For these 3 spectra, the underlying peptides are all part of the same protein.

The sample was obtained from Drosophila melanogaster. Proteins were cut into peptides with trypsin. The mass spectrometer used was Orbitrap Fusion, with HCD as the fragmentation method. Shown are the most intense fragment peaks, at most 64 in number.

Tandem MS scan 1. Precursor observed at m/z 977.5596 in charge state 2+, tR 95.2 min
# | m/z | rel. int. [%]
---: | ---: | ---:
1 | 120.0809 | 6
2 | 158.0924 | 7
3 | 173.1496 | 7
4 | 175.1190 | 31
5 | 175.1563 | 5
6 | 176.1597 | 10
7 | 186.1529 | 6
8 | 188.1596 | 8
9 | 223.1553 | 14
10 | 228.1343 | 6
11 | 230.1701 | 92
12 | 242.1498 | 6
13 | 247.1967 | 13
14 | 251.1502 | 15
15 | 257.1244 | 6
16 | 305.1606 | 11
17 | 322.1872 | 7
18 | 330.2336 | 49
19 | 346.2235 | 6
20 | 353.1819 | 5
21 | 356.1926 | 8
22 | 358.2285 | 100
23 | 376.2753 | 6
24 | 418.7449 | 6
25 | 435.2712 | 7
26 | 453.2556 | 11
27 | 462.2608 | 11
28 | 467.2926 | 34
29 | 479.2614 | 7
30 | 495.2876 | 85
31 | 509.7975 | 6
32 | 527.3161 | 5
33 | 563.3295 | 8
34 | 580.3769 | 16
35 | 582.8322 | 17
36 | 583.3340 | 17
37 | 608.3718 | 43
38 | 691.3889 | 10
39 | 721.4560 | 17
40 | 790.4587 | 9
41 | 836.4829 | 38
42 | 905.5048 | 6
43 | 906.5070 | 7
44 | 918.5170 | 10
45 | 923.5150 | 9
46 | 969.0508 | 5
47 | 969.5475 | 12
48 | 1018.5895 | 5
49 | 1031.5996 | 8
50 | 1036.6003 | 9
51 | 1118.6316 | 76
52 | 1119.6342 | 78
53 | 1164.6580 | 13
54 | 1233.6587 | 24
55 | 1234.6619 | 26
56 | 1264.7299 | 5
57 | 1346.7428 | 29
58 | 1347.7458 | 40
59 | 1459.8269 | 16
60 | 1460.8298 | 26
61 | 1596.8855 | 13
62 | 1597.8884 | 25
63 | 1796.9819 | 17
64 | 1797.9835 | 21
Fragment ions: [(120.08, "imm F"), (158.09, "y1-NH3+"), (175.12, "y1+"), (223.16, "int. HL-CO"), (228.13, "int. QV"), (230.17, "whole tag"), (242.15, "int. LQ"), (251.15, "int. HL"), (257.12, "int. QQ"), (305.16, "y2-NH3+"), (322.19, "y2+"), (330.23, "a1+"), (356.19, "int. QVQ"), (358.23, "b1+"), (435.27, "y3+"), (467.29, "a2+"), (479.26, "int. HLLD"), (495.29, "b2+"), (509.80, "b7-H2O++"), (563.33, "y4+"), (580.38, "a3+"), (582.83, "b8++"), (583.33, "b8++ M+1"), (608.37, "b3+"), (691.39, "y5+"), (721.46, "b4+"), (790.46, "y6+"), (836.48, "b5+"), (905.50, "b6-H2O+"), (918.52, "y7+"), (923.52, "b6+"), (969.05, "precursor-NH3++"), (969.55, "precursor-NH3++ M+1"), (1018.59, "b7-H2O+"), (1031.60, "y8+"), (1036.60, "b7+"), (1118.63, "y9+"), (1119.63, "y9+ M+1"), (1164.66, "b8+"), (1233.66, "y10+"), (1234.66, "y10+ M+1"), (1346.74, "y11+"), (1347.75, "y11+ M+1"), (1459.83, "y12+"), (1460.83, "y12+ M+1"), (1596.89, "y13+"), (1597.89, "y13+ M+1")]
Putative peptide: [TMT6plex]-QHLLDSLQVQQLFR (99%)

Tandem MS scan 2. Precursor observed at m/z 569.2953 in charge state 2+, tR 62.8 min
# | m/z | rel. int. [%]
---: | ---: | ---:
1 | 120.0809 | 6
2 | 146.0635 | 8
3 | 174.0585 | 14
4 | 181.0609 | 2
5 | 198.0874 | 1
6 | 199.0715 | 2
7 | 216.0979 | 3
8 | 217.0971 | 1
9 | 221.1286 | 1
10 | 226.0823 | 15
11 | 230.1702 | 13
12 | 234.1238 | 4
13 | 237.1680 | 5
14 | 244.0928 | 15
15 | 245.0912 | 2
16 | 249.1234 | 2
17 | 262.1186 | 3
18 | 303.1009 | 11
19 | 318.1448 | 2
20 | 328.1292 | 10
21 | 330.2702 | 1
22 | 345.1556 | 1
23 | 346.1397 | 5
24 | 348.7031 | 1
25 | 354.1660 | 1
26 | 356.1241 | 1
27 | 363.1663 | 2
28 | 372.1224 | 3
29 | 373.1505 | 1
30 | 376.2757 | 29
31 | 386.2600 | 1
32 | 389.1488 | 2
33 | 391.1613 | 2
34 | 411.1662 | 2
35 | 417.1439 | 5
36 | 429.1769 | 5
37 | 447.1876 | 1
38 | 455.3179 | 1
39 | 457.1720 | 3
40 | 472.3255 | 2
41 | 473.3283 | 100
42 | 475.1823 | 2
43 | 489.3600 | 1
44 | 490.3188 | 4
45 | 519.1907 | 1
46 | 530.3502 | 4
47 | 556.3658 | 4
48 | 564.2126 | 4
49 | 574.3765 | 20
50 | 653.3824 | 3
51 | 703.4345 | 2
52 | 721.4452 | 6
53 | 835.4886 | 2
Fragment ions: [(120.08, "imm F"), (146.06, "a1+"), (174.06, "b1+"), (216.10, "int. EN-CO"), (221.13, "int. FT-CO"), (226.08, "int. EN-H2O"), (230.17, "whole tag"), (234.12, "int. NF-CO"), (244.09, "int. EN"), (249.12, "int. FT"), (262.12, "int. NF"), (303.10, "b2+"), (345.16, "int. NFT-H2O"), (363.17, "int. NFT"), (373.15, "int. ENF-H2O"), (376.28, "y1+"), (389.15, "a3+"), (391.16, "int. ENF"), (417.14, "b3+"), (455.32, "y2-H2O+"), (473.33, "y2+"), (556.37, "y3-H2O+"), (564.21, "b4+"), (574.38, "y3+"), (703.43, "y4-H2O+"), (721.45, "y4+"), (835.49, "y5+")]
Putative peptide: [Acetyl]-MENFTPK[TMT6plex] (99%)

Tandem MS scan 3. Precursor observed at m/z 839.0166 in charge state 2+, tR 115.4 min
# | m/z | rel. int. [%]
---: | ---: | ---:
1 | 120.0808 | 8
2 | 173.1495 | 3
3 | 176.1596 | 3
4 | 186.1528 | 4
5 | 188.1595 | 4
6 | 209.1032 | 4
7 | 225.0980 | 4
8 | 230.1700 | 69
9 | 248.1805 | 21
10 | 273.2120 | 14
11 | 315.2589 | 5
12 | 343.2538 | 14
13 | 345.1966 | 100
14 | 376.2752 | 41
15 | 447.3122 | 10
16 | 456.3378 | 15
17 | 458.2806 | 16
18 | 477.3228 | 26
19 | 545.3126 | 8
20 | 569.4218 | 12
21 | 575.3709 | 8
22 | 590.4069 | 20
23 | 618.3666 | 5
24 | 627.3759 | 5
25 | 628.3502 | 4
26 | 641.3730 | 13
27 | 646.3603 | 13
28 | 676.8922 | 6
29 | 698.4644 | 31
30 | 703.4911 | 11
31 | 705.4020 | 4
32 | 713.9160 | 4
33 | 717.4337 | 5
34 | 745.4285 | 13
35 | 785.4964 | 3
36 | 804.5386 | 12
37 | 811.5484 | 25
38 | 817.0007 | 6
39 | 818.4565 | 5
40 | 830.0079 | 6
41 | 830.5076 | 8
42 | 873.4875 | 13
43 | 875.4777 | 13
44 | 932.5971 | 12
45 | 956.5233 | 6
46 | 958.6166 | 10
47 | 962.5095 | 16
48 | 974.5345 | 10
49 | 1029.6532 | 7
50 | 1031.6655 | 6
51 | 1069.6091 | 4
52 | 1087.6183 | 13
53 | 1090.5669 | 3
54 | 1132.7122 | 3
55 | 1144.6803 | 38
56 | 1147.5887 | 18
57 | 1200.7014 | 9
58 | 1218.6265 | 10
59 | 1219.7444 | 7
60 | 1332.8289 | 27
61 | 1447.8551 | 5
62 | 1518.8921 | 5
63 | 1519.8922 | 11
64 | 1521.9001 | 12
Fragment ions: [(230.17, "whole tag"), (345.20, "b1+"), (376.28, "y1+"), (458.28, "b2+"), (477.32, "y2+"), (545.31, "b3+"), (590.41, "y3+"), (618.37, "a4+"), (628.35, "b4-H2O+"), (646.36, "b4+"), (703.49, "y4+"), (717.43, "a5+"), (745.43, "b5+"), (804.54, "y5+"), (830.01, "precursor-H2O++"), (830.51, "precursor-H2O++ M+1"), (873.49, "b6+"), (932.60, "y6+"), (956.52, "b7-H2O+"), (974.53, "b7+"), (1031.67, "y7+"), (1069.61, "b8-H2O+"), (1087.62, "b8+"), (1132.71, "y8+"), (1200.70, "b9+"), (1219.74, "y9+"), (1332.83, "y10+")]
Putative peptide: [TMT6plex]-DLSTVQTLLTK[TMT6plex] (99%)

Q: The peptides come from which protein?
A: Spectrin alpha chain (alpha-Spec, P13395).